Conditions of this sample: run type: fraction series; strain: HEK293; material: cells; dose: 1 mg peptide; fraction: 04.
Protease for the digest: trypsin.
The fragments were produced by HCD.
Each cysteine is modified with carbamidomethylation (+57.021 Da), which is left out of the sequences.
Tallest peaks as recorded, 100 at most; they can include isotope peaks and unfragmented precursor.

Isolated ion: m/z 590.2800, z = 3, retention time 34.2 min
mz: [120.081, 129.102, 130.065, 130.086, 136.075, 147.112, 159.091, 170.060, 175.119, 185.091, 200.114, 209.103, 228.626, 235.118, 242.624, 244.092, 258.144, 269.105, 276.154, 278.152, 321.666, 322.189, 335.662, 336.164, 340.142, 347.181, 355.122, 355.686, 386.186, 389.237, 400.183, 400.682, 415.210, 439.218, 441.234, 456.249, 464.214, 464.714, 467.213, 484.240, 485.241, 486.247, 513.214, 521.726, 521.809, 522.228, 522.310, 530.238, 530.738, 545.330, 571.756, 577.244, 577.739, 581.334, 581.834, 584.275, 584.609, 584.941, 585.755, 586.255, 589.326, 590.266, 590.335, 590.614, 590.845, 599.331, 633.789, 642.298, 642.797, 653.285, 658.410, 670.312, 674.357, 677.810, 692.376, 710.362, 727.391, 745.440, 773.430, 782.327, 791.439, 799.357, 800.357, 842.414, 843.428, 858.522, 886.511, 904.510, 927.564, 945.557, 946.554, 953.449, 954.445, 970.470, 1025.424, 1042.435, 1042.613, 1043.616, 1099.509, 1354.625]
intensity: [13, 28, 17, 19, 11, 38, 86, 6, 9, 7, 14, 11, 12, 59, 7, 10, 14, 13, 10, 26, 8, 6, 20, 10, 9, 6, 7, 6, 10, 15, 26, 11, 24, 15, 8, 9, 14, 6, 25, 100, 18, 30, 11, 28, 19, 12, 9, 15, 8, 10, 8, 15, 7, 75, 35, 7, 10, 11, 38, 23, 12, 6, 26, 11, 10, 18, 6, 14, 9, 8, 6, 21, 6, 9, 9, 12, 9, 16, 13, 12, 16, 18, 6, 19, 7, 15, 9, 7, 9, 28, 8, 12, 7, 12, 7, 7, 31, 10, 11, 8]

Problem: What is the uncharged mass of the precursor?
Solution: 1767.818 Da [(m/z − 1.00728) × 3].

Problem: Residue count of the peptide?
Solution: 13 residues in total.

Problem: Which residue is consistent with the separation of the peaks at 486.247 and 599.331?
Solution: The step is 113.084; leucine or isoleucine (L/I) has residue mass 113.084 and matches it.

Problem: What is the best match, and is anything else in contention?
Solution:
- [+43.0058]-RFHWEQDQIAHMK	very high

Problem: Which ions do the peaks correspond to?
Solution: 147.11 y_1, 278.15 y_2, 415.21 y_3, 486.25 y_4, 599.33 y_5, 727.39 y_6, 842.41 y_7, 970.47 y_8, 1099.51 y_9, 200.11 b_1, 347.18 b_2, 484.24 b_3, 242.62 b_3^2, 670.31 b_4, 335.66 b_4^2, 799.36 b_5, 400.18 b_5^2, 464.21 b_6^2, 1042.44 b_7, 521.73 b_7^2, 585.76 b_8^2, 642.30 b_9^2, 1354.63 b_10, 677.81 b_10^2, 129.10 y_1-18, 130.09 y_1-17, 710.36 y_6-17, 355.69 y_6-17^2, 953.45 y_8-17, 467.21 b_3-17, 653.29 b_4-17, 782.33 b_5-17, 1025.42 b_7-17, 513.21 b_7-17^2, 577.24 b_8-17^2, 633.79 b_9-17^2, 456.25 a_3, 584.28 parent-18^3, 584.61 parent-17^3, 209.10 int AH, 244.09 int QD, 269.11 int HM, 340.14 int AHM, 120.08 imm. F, 159.09 imm. W, 336.16 b_4^2+i, 400.68 b_5^2+i, 464.71 b_6^2+i, 485.24 b_3+i, 522.23 b_7^2+i, 584.94 parent-17^3+i, 586.26 b_8^2+i, 642.80 b_9^2+i, 800.36 b_5+i, 954.45 y_8-17+i
Another precursor seems to contribute: HPSLSIGVLEK/2 at m/z 590.34, with 235.12 b_2, 276.15 y_2, 389.24 y_3, 545.33 y_5, 658.41 y_6, 745.44 y_7, 791.44 b_8, 858.52 y_8, 945.56 y_9, 1042.61 y_10